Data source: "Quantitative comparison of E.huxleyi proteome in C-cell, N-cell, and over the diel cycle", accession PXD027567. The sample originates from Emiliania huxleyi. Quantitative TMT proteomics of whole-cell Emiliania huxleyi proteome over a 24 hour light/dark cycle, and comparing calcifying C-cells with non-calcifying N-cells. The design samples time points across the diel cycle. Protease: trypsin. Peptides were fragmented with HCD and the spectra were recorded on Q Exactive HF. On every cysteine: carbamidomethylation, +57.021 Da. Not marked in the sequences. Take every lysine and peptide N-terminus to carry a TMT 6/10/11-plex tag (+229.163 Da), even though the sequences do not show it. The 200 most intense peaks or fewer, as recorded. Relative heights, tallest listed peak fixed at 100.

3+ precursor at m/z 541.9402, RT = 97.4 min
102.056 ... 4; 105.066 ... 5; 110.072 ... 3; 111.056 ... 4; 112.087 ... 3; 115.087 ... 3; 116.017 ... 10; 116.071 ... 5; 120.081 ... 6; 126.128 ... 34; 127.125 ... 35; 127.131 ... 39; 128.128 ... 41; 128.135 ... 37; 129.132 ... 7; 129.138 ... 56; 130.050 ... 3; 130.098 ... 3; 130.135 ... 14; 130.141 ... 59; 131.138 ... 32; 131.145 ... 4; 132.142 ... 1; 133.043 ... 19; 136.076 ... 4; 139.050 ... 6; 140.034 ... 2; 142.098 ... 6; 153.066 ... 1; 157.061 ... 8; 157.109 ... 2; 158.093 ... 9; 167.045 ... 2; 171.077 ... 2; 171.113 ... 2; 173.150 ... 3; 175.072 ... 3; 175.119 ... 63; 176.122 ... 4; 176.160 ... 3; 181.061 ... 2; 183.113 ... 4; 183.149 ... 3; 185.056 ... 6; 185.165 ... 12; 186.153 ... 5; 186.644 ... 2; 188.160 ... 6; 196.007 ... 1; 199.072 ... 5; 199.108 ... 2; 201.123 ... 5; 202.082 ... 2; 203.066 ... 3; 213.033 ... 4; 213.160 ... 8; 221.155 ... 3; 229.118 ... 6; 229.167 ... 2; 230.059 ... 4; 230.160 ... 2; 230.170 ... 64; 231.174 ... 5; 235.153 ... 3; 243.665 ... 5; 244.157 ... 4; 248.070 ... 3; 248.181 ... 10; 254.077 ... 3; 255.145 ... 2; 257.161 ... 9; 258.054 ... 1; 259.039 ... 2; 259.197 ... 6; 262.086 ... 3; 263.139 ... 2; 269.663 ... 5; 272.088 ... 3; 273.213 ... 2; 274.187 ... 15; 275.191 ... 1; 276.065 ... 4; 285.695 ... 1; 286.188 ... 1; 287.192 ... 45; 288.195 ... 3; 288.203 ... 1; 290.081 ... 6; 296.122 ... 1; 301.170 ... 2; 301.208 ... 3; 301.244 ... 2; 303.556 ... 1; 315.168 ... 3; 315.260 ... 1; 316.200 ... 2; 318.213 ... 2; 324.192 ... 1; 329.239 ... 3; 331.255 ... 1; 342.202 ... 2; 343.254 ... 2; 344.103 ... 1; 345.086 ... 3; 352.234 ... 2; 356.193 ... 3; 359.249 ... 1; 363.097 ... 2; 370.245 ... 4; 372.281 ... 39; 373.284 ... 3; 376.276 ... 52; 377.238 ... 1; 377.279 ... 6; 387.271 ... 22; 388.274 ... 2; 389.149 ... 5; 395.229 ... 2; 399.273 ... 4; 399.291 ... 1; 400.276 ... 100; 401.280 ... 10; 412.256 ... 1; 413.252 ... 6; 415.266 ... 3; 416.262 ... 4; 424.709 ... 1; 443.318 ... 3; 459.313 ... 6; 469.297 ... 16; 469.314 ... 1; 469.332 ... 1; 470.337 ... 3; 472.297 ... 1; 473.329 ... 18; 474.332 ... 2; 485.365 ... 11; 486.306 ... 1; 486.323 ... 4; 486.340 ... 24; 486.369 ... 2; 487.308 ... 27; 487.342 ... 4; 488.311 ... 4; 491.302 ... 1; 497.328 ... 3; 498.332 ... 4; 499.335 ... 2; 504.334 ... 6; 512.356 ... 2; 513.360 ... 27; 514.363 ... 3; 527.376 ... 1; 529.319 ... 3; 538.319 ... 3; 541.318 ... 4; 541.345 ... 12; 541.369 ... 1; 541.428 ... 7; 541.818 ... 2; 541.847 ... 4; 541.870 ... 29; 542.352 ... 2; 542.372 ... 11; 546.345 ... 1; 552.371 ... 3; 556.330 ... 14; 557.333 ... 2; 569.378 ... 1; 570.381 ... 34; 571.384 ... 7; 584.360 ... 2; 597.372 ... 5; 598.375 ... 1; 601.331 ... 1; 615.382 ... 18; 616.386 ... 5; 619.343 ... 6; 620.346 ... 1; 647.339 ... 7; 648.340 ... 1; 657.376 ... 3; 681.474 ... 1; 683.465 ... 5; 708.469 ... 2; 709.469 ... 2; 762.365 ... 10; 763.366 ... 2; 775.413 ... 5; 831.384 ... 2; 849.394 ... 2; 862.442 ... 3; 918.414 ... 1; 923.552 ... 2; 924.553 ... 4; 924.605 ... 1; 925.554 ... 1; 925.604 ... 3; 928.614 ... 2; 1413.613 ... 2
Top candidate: GLSCDSCEVLVR
Conf.: high, 99%
Other contenders: n/a
PTMs: only the fixed ones
Calculated monoisotopic mass: 1622.7959 Da
Mass error: +1.8 ppm
Bonds covered: 11 of 11
Neutral mass: 1622.799 Da
Fragment ions: [(400.276, "b2"), (230.170, "whole tag"), (175.119, "y1"), (130.141, "tag reporter"), (129.138, "tag reporter"), (287.192, "b1"), (128.128, "tag reporter"), (372.281, "a2"), (127.131, "tag reporter"), (128.135, "tag reporter"), (127.125, "tag reporter"), (126.128, "tag reporter"), (131.138, "tag reporter"), (487.308, "b3"), (486.340, "y4"), (387.271, "y3"), (133.043, "immonium C(cam)"), (615.382, "y5"), (469.297, "b3-H2O"), (274.187, "y2"), (130.135, "tag reporter"), (185.165, "internal-VL-CO"), (401.280, "b2 M+1"), (762.365, "b5"), (158.093, "y1-NH3"), (257.161, "y2-NH3"), (213.160, "internal-VL"), (647.339, "b4"), (129.132, "tag reporter"), (619.343, "a4"), (290.081, "internal-CE"), (459.313, "a3"), (185.056, "internal-DS-H2O"), (259.197, "a1"), (229.118, "internal-EV"), (201.123, "internal-LS"), (597.372, "y5-H2O"), (389.149, "internal-CEV"), (231.174, "whole tag M+1"), (775.413, "y6"), (616.386, "y5 M+1"), (230.059, "internal-SC-H2O"), (370.245, "y3-NH3"), (487.342, "y4 M+1"), (183.113, "internal-LS-H2O"), (176.122, "y1 M+1"), (488.311, "b3 M+1"), (276.065, "internal-CD"), (102.056, "immonium E"), (131.145, "tag reporter"), (112.087, "immonium R-NH3"), (248.070, "internal-SC"), (288.195, "b1 M+1"), (373.284, "a2 M+1"), (345.086, "internal-SCD-H2O"), (203.066, "internal-DS"), (175.072, "internal-DS-CO"), (262.086, "internal-CE-CO"), (862.442, "y7"), (157.109, "y1-H2O"), (831.384, "b6-H2O"), (363.097, "internal-SCD"), (849.394, "b6"), (342.202, "internal-EVL"), (763.366, "b5 M+1"), (388.274, "y3 M+1"), (469.314, "y4-NH3"), (132.142, "tag reporter M+1"), (620.346, "a4 M+1"), (648.340, "b4 M+1"), (275.191, "y2 M+1"), (598.375, "y5-H2O M+1"), (324.192, "internal-EVL-H2O")]